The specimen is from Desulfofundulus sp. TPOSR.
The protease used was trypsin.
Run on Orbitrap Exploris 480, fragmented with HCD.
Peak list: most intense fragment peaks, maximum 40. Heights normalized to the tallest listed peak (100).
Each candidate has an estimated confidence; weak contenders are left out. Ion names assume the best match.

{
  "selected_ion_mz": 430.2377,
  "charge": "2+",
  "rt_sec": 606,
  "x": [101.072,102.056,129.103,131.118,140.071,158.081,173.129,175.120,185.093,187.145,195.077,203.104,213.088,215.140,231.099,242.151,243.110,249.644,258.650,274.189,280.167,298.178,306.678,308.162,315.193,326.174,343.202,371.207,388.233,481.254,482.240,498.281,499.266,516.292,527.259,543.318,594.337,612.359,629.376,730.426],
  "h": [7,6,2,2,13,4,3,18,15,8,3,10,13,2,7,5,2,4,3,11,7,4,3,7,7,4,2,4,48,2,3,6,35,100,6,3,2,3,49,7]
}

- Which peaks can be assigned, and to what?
  y1 175.120; y2 274.189; y3 388.233; y4 516.292; y4++ 258.650; y5 629.376; y5++ 315.193; y6 730.426; b2 231.099; y3-NH3 371.207; y4-H2O 498.281; y4-NH3 499.266; y5-NH3++ 306.678; b2-H2O 213.088; b3-H2O 326.174; a1 102.056; a2 203.104; TI-CO internal 187.145; TI internal 215.140; IQ internal 242.151; QN internal 243.110; TIQ internal 343.202; immonium Q 101.072

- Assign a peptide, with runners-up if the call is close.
  ETIQNVR - 99%

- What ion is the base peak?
  The signal at m/z 516.292 corresponds to y4, namely the last 4 residues (QNVR), charge 1+.

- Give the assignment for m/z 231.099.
  m/z 231.099 = b2; the first 2 residues (ET), charge 1+.